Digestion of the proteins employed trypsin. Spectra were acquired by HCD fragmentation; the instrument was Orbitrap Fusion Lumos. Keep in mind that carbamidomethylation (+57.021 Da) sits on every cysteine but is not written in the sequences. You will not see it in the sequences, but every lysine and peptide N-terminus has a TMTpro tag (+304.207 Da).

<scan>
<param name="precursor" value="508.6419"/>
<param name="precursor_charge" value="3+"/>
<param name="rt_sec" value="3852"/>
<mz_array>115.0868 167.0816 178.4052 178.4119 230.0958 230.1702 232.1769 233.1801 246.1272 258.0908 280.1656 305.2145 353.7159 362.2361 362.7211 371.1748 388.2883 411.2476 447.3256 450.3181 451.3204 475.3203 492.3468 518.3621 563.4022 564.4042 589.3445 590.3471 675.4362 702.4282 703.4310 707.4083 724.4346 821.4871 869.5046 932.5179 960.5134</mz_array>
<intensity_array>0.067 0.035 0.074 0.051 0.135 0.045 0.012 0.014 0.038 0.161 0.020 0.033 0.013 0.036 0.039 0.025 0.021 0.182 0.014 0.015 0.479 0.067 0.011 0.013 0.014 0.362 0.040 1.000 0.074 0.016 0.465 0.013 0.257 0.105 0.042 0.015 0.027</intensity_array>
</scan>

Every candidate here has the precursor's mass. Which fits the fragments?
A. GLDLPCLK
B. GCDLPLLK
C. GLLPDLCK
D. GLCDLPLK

GLDLPCLK, listed as A. b and y ions matched: 11 for A, 4 for B, 5 for C and 5 for D.

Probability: 99%
Identified fragments:
internal PC-CO 230.0958
internal PC 258.0908
whole tag 305.2145
b1 362.2361
y3++ 362.7211
internal LPC 371.1748
y4++ 411.2476
a2 447.3256
y1 451.3204
b2 475.3203
y2 564.4042
b3 590.3471
a4 675.4362
b4 703.4310
y3-NH3 707.4083
y3 724.4346
y4 821.4871
a6 932.5179
b6 960.5134